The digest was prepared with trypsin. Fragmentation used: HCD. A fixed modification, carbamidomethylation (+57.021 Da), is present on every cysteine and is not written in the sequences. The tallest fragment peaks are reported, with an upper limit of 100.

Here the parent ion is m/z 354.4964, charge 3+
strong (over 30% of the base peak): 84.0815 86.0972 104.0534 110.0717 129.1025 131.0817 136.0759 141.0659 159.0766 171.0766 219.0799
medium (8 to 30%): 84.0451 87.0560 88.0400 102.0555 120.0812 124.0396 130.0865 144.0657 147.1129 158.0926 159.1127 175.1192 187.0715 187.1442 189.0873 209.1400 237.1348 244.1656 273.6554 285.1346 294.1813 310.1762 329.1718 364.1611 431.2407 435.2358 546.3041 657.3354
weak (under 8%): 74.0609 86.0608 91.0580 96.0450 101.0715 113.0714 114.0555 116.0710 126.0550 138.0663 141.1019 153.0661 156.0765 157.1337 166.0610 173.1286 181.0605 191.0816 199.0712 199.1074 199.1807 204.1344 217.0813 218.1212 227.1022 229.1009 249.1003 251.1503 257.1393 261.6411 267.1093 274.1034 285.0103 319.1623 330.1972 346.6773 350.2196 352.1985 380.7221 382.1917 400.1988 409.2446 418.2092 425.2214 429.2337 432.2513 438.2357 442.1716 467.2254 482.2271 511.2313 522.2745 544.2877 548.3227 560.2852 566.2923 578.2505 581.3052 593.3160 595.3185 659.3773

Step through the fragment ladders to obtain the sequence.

The precursor ion (m/z 354.4964, charge 3+) has a neutral mass of 1060.467 Da.

y ladder (C-terminus first), start = water + proton (19.018):
y1 147.1129: +128.0951 = K
y2 294.1813: +147.0684 = F
y3 431.2407: +137.0594 = H
y4 560.2852: +129.0445 = E
y5 657.3354: +97.0502 = P
Subtracting the last y ion from MH+: 404.14 = an unassigned stretch

Here is the b series, read from the N-terminus and starting from a proton (1.007):
b2 159.0766: +158.0693 = a gap consistent with A + S, or G + T
b3 274.1034: +115.0268 = D

Between the cleavages of b 274.1034 and y 657.3354, by the precursor mass: 131.04 = M

That gives <gap 158.0693>DMPEHFK; these steps do not settle the rest.

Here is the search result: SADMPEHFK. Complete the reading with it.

158.0693 Da is SA, whose residues add up to 158.069.
The whole peptide comes to 1060.465 Da, against 1060.467 measured.

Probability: 0.99
Fragment ions: 147.1129 y1, 74.0609 y1(2+), 294.1813 y2, 431.2407 y3, 560.2852 y4, 657.3354 y5, 329.1718 y5(2+), 159.0766 b2, 274.1034 b3, 129.1025 y1-H2O, 130.0865 y1-NH3, 141.0659 b2-H2O, 131.0817 a2, 364.1611 int PEH, 511.2313 int PEHF, 84.0451 Imm-E-H2O, 84.0815 Imm-K-NH3, 88.0400 Imm-D, 102.0555 Imm-E, 104.0534 Imm-M, 110.0717 Imm-H, 120.0812 Imm-F